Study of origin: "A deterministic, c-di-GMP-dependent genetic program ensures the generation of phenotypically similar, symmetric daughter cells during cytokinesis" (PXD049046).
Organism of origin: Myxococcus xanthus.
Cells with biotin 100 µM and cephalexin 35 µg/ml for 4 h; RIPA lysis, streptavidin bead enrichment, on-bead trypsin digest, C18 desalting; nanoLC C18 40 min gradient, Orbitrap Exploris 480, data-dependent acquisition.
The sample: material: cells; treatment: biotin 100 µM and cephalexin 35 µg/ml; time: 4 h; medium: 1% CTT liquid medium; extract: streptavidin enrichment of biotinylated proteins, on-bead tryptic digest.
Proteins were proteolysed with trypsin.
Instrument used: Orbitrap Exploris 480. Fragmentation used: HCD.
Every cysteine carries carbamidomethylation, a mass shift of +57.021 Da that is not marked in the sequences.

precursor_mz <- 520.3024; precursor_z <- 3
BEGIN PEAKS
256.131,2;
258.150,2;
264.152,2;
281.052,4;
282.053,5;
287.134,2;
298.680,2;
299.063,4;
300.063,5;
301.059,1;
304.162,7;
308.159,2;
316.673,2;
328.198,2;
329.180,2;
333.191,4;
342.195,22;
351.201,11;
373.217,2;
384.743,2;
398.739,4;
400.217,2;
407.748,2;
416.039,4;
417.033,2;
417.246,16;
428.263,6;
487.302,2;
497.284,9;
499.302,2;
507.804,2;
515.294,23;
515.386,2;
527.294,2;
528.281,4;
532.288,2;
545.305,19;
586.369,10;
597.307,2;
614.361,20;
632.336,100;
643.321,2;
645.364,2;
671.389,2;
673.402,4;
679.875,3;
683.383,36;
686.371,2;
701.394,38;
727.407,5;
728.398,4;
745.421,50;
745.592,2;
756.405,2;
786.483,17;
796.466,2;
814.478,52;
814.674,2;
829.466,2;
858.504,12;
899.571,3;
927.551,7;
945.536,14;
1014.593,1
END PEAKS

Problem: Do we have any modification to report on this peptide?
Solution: Negative.

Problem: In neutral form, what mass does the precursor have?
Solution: The value is 1557.885 Da, the product of (m/z − 1.00728) and 3.

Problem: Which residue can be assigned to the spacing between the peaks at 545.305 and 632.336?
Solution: The observed gap, 87.031, agrees with the residue mass of serine (S), 87.032.

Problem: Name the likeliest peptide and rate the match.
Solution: RTGLSVSLLSQIER, probability 99%

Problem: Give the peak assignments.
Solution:
304.162  y2
417.246  y3
545.305  y4
632.336  y5
316.673  y5(2+)
745.421  y6
373.217  y6(2+)
858.504  y7
945.536  y8
428.263  b4
515.294  b5
258.150  b5(2+)
614.361  b6
701.394  b7
351.201  b7(2+)
814.478  b8
1014.593  b10
507.804  b10(2+)
287.134  y2-17
400.217  y3-17
527.294  y4-18
528.281  y4-17
264.152  y4-18(2+)
308.159  y5-17(2+)
727.407  y6-18
728.398  y6-17
497.284  b5-18
298.680  b6-18(2+)
683.383  b7-18
342.195  b7-18(2+)
796.466  b8-18
398.739  b8-18(2+)
487.302  a5
586.369  a6
673.402  a7
786.483  a8
329.180  internal LSQ

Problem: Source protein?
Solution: DigR (digR, Q1A7N5), residues 156 to 169.

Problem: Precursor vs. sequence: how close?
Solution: Using the theoretical m/z of 520.3019, one obtains an error of +1.0 ppm.